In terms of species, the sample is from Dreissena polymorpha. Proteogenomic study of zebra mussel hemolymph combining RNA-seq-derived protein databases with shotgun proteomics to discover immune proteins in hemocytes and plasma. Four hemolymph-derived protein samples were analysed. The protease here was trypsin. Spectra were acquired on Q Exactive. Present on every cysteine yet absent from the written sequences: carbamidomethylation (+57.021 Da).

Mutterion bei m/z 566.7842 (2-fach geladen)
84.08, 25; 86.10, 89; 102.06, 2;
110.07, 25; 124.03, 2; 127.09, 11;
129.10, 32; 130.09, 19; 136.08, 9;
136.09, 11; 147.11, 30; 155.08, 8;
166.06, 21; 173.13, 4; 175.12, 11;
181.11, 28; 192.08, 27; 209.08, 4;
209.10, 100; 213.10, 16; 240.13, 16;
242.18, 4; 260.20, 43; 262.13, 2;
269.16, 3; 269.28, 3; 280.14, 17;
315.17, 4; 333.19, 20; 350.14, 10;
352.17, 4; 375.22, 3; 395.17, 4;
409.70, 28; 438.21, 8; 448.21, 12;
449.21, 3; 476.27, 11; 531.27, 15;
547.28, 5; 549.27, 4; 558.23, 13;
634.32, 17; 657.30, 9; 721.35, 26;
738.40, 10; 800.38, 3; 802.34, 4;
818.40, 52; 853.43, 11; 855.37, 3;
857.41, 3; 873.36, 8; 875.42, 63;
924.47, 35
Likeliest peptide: AHADYVTDLK (confidence 99%)
PTMs: none | Elemental formula: C50H77N13O17 | Calculated mass: 1131.5560 Da | Matched intensity: 58% | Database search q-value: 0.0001 | Source protein: Coronin (DPMN_056136, A0A9D4CR63) | Protein's organism: Dreissena polymorpha | Observed mass: 1131.554 Da | Order taken from the database: none
Assignments:
y1	147.11
y2	260.20
y3	375.22
y4	476.27
y6	738.40
y7	853.43
y8	924.47
y9++	531.27
b2	209.10
b3	280.14
b4	395.17
b5	558.23
b6	657.30
b8	873.36
y1-H2O	129.10
y1-NH3	130.09
y2-H2O	242.18
b3-H2O	262.13
b8-H2O	855.37
a2	181.11
int. ADY	350.14
imm(K-NH3)	84.08
imm(L/I)	86.10
imm(H)	110.07
imm(Y)	136.08
Further peaks fit a co-eluting peptide: GSIGPSSVDSAR/2 at m/z 566.78, with y1 175.12, b4 315.17, y3 333.19, y4 448.21, y5 547.28, y6 634.32, y7 721.35, y8 818.40, y9 875.42